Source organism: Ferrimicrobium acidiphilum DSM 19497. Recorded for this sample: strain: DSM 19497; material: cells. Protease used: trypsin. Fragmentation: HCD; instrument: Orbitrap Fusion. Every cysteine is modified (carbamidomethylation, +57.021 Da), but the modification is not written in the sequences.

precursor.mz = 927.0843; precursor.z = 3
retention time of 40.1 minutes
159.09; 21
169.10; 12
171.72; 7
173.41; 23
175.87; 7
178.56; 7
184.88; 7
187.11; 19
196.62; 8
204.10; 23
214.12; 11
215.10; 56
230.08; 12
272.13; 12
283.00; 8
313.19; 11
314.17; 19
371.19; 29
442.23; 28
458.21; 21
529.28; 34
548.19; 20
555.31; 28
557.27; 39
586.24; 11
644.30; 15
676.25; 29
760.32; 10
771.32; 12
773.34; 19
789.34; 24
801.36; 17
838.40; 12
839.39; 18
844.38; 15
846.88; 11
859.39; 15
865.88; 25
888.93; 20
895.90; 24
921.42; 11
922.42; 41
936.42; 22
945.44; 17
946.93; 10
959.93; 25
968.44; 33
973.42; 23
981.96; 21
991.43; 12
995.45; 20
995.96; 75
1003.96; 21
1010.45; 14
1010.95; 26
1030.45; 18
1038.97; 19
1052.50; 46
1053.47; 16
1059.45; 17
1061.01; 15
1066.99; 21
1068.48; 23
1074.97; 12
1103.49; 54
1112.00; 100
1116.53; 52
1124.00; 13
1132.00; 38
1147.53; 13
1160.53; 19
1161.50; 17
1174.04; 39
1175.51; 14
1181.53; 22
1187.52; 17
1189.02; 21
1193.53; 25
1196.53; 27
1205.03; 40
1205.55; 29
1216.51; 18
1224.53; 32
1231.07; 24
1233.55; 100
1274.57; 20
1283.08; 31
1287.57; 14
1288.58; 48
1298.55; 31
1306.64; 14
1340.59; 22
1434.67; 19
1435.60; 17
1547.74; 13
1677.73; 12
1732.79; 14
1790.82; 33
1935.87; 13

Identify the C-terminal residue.
Alanine, A.

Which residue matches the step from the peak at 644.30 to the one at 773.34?
Gap 129.04: glutamate (E), residue mass 129.04.

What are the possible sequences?
VDVGWSEAPEAHHWELFLQDNDGGA, 99%

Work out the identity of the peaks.
204.10 is y_3, 548.19 is y_6, 676.25 is y_7, 789.34 is y_8, 936.42 is y_9, 1935.87 is y_17, 968.44 is y_17++, 1003.96 is y_18++, 1068.48 is y_19++, 1112.00 is y_20++, 1205.03 is y_21++, 1233.55 is y_22++, 1283.08 is y_23++, 1340.59 is y_24++, 215.10 is b_2, 314.17 is b_3, 371.19 is b_4, 557.27 is b_5, 644.30 is b_6, 773.34 is b_7, 844.38 is b_8, 801.36 is b_14++, 865.88 is b_15++, 922.42 is b_16++, 995.96 is b_17++, 1052.50 is b_18++, 1116.53 is b_19++, 1174.04 is b_20++, 1231.07 is b_21++, 1288.58 is b_22++, 771.32 is y_8-H2O, 1160.53 is y_11-H2O, 1161.50 is y_11-NH3, 846.88 is y_15-NH3++, 959.93 is y_17-NH3++, 995.45 is y_18-NH3++, 1059.45 is y_19-H2O++, 1103.49 is y_20-NH3++, 1196.53 is y_21-NH3++, 1224.53 is y_22-H2O++, 1274.57 is y_23-NH3++, 187.11 is a_2, 529.28 is a_5, 921.42 is parent-NH3+++, 169.10 is internal AP, 230.08 is internal DN, 272.13 is internal DVG, 458.21 is internal DVGW, 159.09 is immonium W

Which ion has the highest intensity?
The peak at m/z 1233.55 is y_22++: the last 22 residues (GWSEAPEAHHWELFLQDNDGGA), charge 2+.

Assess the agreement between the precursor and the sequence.
Taking 927.0843 as the calculated m/z, the error equals 0.0 ppm.

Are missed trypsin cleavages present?
Zero missed sites.